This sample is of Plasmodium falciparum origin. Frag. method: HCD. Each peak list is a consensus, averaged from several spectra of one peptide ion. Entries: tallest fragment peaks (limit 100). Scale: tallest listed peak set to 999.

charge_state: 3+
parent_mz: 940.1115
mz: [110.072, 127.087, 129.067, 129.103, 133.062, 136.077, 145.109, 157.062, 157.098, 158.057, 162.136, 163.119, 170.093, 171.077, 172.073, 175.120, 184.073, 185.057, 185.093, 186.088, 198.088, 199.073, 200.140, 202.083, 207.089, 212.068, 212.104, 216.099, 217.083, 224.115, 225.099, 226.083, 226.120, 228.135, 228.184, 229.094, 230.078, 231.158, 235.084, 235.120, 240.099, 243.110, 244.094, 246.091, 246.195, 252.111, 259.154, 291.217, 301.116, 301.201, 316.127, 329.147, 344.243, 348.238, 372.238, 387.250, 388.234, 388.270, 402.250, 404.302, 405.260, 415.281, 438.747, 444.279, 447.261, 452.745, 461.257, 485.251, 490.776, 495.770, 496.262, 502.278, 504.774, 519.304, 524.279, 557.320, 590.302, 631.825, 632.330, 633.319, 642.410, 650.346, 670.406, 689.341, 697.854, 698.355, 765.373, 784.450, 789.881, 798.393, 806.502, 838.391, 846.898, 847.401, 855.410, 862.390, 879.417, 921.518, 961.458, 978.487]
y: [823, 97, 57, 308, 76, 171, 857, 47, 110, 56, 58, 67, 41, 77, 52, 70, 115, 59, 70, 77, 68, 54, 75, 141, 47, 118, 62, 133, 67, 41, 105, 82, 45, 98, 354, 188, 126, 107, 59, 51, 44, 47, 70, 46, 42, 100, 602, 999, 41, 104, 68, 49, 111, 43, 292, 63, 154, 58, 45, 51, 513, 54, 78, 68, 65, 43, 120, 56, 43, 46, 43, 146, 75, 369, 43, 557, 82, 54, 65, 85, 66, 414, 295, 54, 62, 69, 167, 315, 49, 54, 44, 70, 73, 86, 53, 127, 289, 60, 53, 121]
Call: (+144.10)-NLANLNHSGNTNSNNMVNDMNNK(+144.10) - 99%
PTMs: an iTRAQ 4-plex tag on the N-terminus and an iTRAQ 4-plex tag on K23
Chemical formula: C106[13C]6H184N38[15N]2O41S2
Calculated mass: 2817.3126 Da
Share of listed intensity explained: 76%
Cleavages seen: 18 of 22
Residues the ladder does not order: A3-N4, G9-N10, T11-N12, S13-N14
Marked peaks: 291.217 = y1 +K(+144.10); 405.260 = y2 +N; 519.304 = y3 +N; 650.346 = y4 +M; 765.373 = y5 +D; 879.417 = y6 +N; 978.487 = y7 +V; 259.154 = b1 +(+144.10)-N; 372.238 = b2 +L; 557.320 = b4 +AN; 670.406 = b5 +L; 784.450 = b6 +N; 461.257 = b7 2+ +H; 504.774 = b8 2+ +S; 590.302 = b10 2+ +GN; 697.854 = b12 2+ +TN; 798.393 = b14 2+ +SN; 855.410 = b15 2+ +N; 387.250 = y2-H2O; 388.234 = y2-NH3; 502.278 = y3-NH3; 632.330 = y4-H2O; 633.319 = y4-NH3; 862.390 = y6-NH3; 961.458 = y7-NH3; 452.745 = b7-NH3 2+; 495.770 = b8-H2O 2+; 496.262 = b8-NH3 2+; 524.279 = b9-H2O 2+; 631.825 = b11-H2O 2+; 689.341 = b12-NH3 2+; 789.881 = b14-NH3 2+; 846.898 = b15-NH3 2+; 231.158 = a1; 344.243 = a2; 415.281 = a3; 642.410 = a5; 172.073 = int. GN; 184.073 = int. NS-H2O; 186.088 = int. AN; 198.088 = int. NT-H2O; 200.140 = int. NL-CO; 202.083 = int. NS; 207.089 = int. HS-H2O; 216.099 = int. NT; 224.115 = int. NH-CO; 225.099 = int. HS; 228.135 = int. NL; 229.094 = int. NN; 230.078 = int. ND; 246.091 = int. NM; 252.111 = int. NH; 316.127 = int. NSN; 329.147 = int. VND; 110.072 = Imm-H; 145.109 = whole tag; 698.355 = b12 2+ M+1; 847.401 = b15-NH3 2+ M+1